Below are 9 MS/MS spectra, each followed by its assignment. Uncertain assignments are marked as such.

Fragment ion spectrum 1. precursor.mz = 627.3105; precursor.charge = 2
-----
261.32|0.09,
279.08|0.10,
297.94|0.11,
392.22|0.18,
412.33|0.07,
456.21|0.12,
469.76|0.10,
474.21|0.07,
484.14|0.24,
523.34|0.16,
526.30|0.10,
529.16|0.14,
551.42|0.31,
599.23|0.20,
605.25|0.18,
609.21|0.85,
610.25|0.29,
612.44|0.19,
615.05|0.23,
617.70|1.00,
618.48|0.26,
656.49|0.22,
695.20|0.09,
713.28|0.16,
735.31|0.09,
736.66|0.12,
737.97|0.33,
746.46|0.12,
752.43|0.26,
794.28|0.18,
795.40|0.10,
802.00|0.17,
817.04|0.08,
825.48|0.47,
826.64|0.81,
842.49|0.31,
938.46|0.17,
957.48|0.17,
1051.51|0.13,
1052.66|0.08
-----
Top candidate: EGEWQTMIQK(+4)
Assignment confidence: 99%
Modified residues: a SILAC label on K10 | Backbone bonds with an ion: 5 of 9 | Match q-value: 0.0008 | Residues whose order the peaks leave open: E1-E3, Q5-T6, Q9-K10
Peak labels:
ion	m/z
y6	752.43
b4-H2O	484.14
y3	392.22
b8-H2O	957.48
y7	938.46
y4	523.34
b6-H2O	713.28
b3-H2O	297.94
y7^2	469.76
y2	279.08
y6-NH3	735.31
y2-H2O	261.32
a4	474.21

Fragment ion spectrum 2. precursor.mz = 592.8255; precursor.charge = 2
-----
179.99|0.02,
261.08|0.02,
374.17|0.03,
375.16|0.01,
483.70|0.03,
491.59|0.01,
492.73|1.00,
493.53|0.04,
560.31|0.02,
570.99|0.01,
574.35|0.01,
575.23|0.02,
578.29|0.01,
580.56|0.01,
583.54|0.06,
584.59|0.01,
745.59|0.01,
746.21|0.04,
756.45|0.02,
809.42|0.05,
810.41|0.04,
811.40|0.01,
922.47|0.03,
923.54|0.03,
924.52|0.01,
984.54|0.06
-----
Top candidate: unknown

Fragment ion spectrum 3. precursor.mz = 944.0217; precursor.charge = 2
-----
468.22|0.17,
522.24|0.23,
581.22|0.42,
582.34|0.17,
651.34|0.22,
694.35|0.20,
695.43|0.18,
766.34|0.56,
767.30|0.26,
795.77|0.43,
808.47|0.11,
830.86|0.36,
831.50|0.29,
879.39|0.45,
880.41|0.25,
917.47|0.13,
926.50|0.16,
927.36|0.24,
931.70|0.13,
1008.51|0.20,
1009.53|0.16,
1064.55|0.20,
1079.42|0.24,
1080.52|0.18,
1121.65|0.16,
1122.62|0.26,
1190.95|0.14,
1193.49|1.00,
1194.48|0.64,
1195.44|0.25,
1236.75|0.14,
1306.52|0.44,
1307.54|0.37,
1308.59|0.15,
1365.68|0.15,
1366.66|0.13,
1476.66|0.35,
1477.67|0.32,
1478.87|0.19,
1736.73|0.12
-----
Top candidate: ILAIGLINEALDEGDAQK(+4)
Assignment confidence: 99%
Modified residues: a SILAC label on K18 | Backbone bonds with an ion: 12 of 17 | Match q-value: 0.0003 | Residues whose order the peaks leave open: E9-A10, G14-Q17
Peak labels:
ion	m/z
y11	1193.49
y11+i	1194.48
y7	766.34
y8	879.39
y12	1306.52
y15^2	795.77
b6	581.22
y12+i	1307.54
y16^2	830.86
y14	1476.66
y14+i	1477.67
y7+i	767.30
y8+i	880.41
y10	1079.42
y5	522.24
y6	651.34
b7	694.35
b10	1008.51
y10+i	1080.52
b6+i	582.34
b5	468.22
b11	1121.65
b13	1365.68
b12	1236.75
b13+i	1366.66
b17	1736.73
b8	808.47

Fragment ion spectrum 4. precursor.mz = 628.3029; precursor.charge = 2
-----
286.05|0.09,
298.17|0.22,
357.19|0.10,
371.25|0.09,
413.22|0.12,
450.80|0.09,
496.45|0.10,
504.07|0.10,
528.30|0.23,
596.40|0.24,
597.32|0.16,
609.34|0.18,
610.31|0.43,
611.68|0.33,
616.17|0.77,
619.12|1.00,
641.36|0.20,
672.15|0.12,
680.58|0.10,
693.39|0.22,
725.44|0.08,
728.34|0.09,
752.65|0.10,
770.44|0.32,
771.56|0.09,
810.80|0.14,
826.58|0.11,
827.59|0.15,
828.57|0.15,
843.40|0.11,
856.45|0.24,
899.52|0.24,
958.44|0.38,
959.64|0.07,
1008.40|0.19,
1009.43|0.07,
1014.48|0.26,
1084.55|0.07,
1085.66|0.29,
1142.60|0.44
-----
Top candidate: IGADEEIDDFK(+4)
Assignment confidence: 99%
Modified residues: a SILAC label on K11 | Backbone bonds with an ion: 9 of 10 | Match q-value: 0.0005 | Residues whose order the peaks leave open: F10-K11
Peak labels:
ion	m/z
precursor-H2O^2	619.12
y10	1142.60
b9	958.44
y6	770.44
y9	1085.66
y8	1014.48
y7	899.52
y4	528.30
y2	298.17
y5	641.36
y3	413.22
b8	843.40
b4	357.19
b7	728.34
y6+i	771.56

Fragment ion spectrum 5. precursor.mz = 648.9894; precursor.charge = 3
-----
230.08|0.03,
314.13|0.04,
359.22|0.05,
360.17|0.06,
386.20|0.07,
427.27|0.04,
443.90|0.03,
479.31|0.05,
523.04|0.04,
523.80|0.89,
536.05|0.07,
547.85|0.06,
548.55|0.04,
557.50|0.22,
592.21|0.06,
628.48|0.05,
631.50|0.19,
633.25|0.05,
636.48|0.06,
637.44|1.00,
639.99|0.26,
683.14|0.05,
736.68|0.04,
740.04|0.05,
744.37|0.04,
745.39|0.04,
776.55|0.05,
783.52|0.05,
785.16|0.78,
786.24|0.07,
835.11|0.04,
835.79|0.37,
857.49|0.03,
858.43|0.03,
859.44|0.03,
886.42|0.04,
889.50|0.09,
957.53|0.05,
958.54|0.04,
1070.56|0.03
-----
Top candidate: QFTPC(cam)QLLADHANSPNK(+4)
Assignment confidence: 99%
Modified residues: carbamidomethylation on C5 and a SILAC label on K17 | Backbone bonds with an ion: 6 of 16 | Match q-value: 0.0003 | Residues whose order the peaks leave open: Q1-F2, P4-L7, H11-K17
Peak labels:
ion	m/z
y14^3	523.80
y14^2	785.16
y15^2	835.79
y15^3	557.50
y7^2	386.20
y10^2	536.05
b3-NH3	360.17
y9	957.53
y9^2	479.31
b3-H2O	359.22
b6-H2O	744.37
y9+i	958.54
y8	886.42
b7-H2O	857.49
y10	1070.56
y8^2	443.90

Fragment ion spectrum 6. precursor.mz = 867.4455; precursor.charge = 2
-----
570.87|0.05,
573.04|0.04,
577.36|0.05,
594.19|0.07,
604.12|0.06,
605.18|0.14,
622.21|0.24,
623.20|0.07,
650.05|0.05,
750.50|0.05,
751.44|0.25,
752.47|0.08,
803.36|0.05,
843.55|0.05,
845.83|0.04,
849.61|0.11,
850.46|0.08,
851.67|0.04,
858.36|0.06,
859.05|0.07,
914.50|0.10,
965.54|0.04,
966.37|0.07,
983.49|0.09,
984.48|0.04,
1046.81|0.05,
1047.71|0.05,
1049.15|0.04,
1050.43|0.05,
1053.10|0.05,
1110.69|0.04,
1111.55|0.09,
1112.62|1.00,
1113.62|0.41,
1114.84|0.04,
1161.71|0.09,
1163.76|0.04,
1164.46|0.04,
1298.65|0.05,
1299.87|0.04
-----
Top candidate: AYSNWPTYPQLYVK(+4)
Assignment confidence: 90%
Modified residues: a SILAC label on K14 | Backbone bonds with an ion: 5 of 13 | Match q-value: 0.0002 | Residues whose order the peaks leave open: A1-Y2, S3-N4, P6-T7, P9-K14
Peak labels:
ion	m/z
y9	1112.62
y9+i	1113.62
y6	751.44
b5	622.21
b5-NH3	605.18
y7	914.50
b8	983.49
y6+i	752.47
b5+i	623.20
a5	594.19
b8-NH3	966.37
y12^2	750.50
y10	1298.65
b7-NH3	803.36
b8+i	984.48

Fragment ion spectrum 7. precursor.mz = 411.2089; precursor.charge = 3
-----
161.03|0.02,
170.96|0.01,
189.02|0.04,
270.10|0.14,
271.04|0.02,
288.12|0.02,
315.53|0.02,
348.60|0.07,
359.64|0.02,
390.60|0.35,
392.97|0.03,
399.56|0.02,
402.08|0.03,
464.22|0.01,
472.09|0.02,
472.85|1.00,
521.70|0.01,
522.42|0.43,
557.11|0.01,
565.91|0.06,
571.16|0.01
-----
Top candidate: TSVPENHAQSR(+6)
Assignment confidence: 90%
Modified residues: a heavy SILAC label on R11 | Backbone bonds with an ion: 3 of 10 | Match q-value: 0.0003 | Residues whose order the peaks leave open: P4-R11
Peak labels:
ion	m/z
y8^2	472.85
y9^2	522.42
b3-H2O	270.10
y9^3	348.60
y10^2	565.91
b2	189.02
a2	161.03

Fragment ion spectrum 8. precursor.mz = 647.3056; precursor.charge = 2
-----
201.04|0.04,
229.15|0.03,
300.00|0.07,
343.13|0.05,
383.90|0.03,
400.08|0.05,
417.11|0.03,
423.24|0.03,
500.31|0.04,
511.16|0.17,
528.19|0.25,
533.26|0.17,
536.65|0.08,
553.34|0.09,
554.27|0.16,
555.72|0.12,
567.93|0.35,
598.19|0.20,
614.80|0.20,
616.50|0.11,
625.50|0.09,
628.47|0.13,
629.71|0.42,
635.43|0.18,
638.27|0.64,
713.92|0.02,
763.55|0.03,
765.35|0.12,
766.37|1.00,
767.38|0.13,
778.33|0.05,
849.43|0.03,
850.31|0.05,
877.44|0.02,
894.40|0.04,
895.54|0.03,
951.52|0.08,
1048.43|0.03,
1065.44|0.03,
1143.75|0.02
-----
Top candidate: DINGQPASEC(cam)AK(+4)
Assignment confidence: 99%
Modified residues: carbamidomethylation on C10 and a SILAC label on K12 | Backbone bonds with an ion: 6 of 11 | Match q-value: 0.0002 | Residues whose order the peaks leave open: D1-I2, S8-K12
Peak labels:
ion	m/z
y7	766.37
precursor-H2O^2	638.27
b5	528.19
y5	598.19
y4 or b5-NH3	511.16
y10^2	533.26
y7+i	767.38
b8-H2O	765.35
b6	625.50
y9	951.52
b4	400.08
b3	343.13
a2	201.04
a5	500.31
y10	1065.44
b2	229.15
y10-NH3	1048.43
y7^2	383.90
y8-NH3	877.44

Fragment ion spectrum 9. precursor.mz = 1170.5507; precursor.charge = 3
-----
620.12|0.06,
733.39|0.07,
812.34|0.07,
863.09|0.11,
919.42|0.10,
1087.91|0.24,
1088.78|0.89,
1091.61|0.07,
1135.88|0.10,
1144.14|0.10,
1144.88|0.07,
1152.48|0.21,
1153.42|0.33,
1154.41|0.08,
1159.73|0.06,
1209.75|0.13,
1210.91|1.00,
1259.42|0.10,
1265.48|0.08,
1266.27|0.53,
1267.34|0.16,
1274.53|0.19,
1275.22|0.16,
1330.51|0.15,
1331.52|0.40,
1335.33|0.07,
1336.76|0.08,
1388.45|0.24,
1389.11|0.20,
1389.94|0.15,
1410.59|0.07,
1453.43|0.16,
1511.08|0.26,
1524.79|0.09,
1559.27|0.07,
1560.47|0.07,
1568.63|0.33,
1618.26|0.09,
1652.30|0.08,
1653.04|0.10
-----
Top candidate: FEVDDEDLQDEPLQITVLDHDTYSANDAIGK(+4)
Assignment confidence: 90%
Modified residues: a SILAC label on K31 | Backbone bonds with an ion: 9 of 30 | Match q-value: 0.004 | Residues whose order the peaks leave open: F1-E6, P12-Q14, I15-T16, V17-L18, D19-K31
Peak labels:
ion	m/z
y20^2	1087.91
y25^2	1388.45
y21^2	1152.48
y23^2	1274.53
y24^2	1330.51
y17^2	919.42
b9	1091.61
y15^2	812.34
b11	1335.33
y13	1410.59

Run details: Sample species: Homo sapiens. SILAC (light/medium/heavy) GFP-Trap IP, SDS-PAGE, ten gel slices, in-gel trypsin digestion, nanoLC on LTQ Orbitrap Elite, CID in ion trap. The enzyme used for digestion was trypsin. The instrument in this experiment was LTQ Orbitrap Elite. The fragment scans are low resolution (about ±0.5 m/z).